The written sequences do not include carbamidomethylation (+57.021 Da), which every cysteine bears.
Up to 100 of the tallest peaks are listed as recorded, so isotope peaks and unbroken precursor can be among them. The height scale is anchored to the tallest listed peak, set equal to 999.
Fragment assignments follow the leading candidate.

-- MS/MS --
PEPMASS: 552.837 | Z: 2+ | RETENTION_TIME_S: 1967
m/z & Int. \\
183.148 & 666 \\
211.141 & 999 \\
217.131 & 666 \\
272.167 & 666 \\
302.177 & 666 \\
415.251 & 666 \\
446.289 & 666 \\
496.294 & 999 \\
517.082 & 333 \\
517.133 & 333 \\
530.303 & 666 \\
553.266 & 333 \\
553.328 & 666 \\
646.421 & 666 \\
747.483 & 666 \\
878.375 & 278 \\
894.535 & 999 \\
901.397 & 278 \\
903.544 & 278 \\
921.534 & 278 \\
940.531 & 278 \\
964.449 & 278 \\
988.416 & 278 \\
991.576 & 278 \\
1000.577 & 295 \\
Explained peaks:
- a2, 183.148
- b2, 211.141
- y4, 446.289
- y9^2+, 496.294
- y6, 646.421
- y8, 894.535
- b9-18, 940.531
- y9, 991.576
Putative IDs:
#1 LPFTSISVLK	0.90
Modifications: none
Calculated monoisotopic mass: 1103.6590 Da
Explained intensity: 42%
Protein match: Farnesylcysteine lyase isoform X1 (LOC101495143, A0A1S2YCW0)
Observed mass: 1103.659 Da
Stretches of unproven order: F3-T4, S5-I6, S7-K10

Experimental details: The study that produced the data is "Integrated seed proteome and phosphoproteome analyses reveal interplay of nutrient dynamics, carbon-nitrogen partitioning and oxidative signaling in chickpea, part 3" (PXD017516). Source organism: Cicer arietinum. Phosphoproteome study of chickpea seeds across three sequential developmental phases (nutrient synthesis, accumulation and utilization), spanning the photoheterotrophic developing seed to mature and germinating seeds. TiO2-enriched phosphopeptides from each phase were analysed in triplicate. Phenol extraction with methanolic ammonium acetate precipitation, TFE-based in-solution trypsin digestion, TiO2 phosphopeptide enrichment; LC-MS/MS on TripleTOF 6600. For digestion, trypsin was used. MS used: TripleTOF 6600.